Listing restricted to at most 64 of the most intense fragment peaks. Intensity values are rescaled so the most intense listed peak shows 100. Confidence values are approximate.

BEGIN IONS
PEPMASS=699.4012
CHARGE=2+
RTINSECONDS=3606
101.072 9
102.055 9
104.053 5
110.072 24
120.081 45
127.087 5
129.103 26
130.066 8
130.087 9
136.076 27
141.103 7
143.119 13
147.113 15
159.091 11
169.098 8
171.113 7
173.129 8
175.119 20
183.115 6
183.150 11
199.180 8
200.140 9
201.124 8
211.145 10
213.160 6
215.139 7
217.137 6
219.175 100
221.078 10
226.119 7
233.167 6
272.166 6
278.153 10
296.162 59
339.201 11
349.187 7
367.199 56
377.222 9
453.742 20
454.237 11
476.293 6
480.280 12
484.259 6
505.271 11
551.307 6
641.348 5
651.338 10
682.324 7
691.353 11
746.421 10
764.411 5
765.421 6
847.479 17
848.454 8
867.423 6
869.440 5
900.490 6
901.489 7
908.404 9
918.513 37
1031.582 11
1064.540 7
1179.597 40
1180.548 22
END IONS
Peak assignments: y1 +K at 147.11; y2 +M at 278.15; y3 +V at 377.22; y4 +V at 476.29; y7 +GNV at 746.42; y8 +T at 847.48; y9 +A at 918.51; y10 +L at 1031.58; b3 +[+27.9949]-LGP at 296.16; b4 +A at 367.20; b5 +L at 480.28; y1-H2O at 129.10; y1-NH3 at 130.09; y9-H2O at 900.49; y9-NH3 at 901.49; b4-H2O at 349.19; a2 at 171.11; a4 at 339.20; internal GPA at 226.12; Imm-M at 104.05
ID: [+27.9949]-LGPALATGNVVVMK (highly likely, 85%); else other (less likely, 15%)
Monoisotopic mass: 1396.7748 Da
Precursor mass error: +9.3 ppm
Explained intensity: 36%
Bonds covered: 9 of 13
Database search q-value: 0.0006
Organism: Homo sapiens

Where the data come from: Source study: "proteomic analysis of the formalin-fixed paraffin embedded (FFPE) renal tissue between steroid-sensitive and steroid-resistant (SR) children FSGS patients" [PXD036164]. The sample derives from Homo sapiens. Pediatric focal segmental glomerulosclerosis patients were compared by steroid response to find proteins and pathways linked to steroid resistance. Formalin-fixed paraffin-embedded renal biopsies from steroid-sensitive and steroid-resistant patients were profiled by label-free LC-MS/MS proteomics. Proteins were cut into peptides with trypsin. For these measurements the instrument was Q Exactive HF and fragmentation was done by HCD.